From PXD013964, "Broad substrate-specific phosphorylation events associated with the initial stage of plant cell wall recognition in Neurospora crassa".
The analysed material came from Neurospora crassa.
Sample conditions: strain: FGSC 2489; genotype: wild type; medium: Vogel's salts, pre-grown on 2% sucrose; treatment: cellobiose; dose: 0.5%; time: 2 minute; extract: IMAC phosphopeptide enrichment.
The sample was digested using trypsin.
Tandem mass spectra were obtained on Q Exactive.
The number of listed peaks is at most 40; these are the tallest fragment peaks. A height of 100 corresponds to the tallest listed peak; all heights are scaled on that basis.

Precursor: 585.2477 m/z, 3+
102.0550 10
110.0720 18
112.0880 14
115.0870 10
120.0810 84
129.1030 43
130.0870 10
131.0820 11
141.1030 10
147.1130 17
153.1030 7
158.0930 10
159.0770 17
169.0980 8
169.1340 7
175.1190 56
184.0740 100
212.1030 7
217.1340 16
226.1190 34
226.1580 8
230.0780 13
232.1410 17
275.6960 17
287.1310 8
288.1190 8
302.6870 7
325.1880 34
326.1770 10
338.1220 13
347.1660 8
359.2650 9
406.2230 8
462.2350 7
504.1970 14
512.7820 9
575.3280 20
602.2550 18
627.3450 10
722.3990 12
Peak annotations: 112.09 -> immonium R-NH3, 158.09 -> y1-NH3, 175.12 -> y1, 232.14 -> y2, 347.17 -> y3, 462.24 -> b8++, 602.26 -> y6-H3PO4
Peptide call: RKPPVDDDMAS[Phospho]DDGR
Match confidence: 90%
Other candidates: none
Modified residues: phosphorylation on S11; Bonds covered: 4 of 14